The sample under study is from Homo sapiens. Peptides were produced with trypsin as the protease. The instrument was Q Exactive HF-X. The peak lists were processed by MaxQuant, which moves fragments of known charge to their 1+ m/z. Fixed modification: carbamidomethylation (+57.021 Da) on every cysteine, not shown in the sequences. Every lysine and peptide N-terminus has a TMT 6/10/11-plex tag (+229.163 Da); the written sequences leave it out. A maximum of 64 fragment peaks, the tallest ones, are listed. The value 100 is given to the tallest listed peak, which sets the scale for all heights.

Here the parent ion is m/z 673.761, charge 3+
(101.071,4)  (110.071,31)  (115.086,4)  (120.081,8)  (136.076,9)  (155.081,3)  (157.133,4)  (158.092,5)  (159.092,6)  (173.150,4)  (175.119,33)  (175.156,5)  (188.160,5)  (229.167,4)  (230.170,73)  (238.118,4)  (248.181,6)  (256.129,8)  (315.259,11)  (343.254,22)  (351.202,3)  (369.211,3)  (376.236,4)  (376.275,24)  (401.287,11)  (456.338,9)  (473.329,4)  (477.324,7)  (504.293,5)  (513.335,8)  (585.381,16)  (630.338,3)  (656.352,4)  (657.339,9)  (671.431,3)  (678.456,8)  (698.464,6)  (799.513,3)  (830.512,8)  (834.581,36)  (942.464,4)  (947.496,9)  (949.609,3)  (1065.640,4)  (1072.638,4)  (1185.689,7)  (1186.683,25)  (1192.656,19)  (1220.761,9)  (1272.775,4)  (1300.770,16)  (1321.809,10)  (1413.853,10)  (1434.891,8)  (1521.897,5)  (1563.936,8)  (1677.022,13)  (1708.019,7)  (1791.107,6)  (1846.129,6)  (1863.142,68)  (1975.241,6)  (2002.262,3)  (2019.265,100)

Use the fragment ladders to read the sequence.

For precursor m/z 673.761 and charge 3+: neutral mass 2018.261 Da.

The y ions, taken from the C-terminus, build up from water plus a proton (19.018):
y1 376.275: +357.257 = K(+229.16)
y2 477.324: +101.049 = T
y3 834.581: +357.257 = K(+229.16)
y4 949.609: +115.028 = D
y 1220.761: +271.152 = a gap, not read here
y 1321.809: +101.048 = T
y 1434.891: +113.082 = L/I
y 1563.936: +129.045 = E
y 1677.022: +113.086 = L/I
Step from the last y ion to MH+: 342.25 = L/I with the terminal +229.16

From a start of one proton (1.007), the b ions read from the N-terminal end:
b1 343.254: +342.247 = L/I with the terminal +229.16
b2 456.338: +113.084 = L/I
b3 585.381: +129.043 = E
b4 698.464: +113.083 = L/I
b5 799.513: +101.049 = T
b 1185.689: +386.176 = a gap, not read here
Gap from the last b ion to MH+ - H2O: 815.57 = a gap, not read here

The steps fix LLELT(271.152 Da)DKTK, where a mass stands for residues that they leave open. Read L as L or I.

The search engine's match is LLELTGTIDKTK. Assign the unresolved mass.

271.152: GTI, 271.153 by calculation
The whole peptide comes to 2018.260 Da, against 2018.261 measured.

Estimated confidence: 99%
Labelled peaks:
mz,ion
230.170,cleaved tag
315.259,a1
343.254,b1
376.275,y1
456.338,b2
477.324,y2
585.381,b3
698.464,b4
799.513,b5
834.581,y3
949.609,y4
1185.689,b9
1220.761,y7
1321.809,y8
1434.891,y9
1563.936,y10
1677.022,y11
2019.265,prec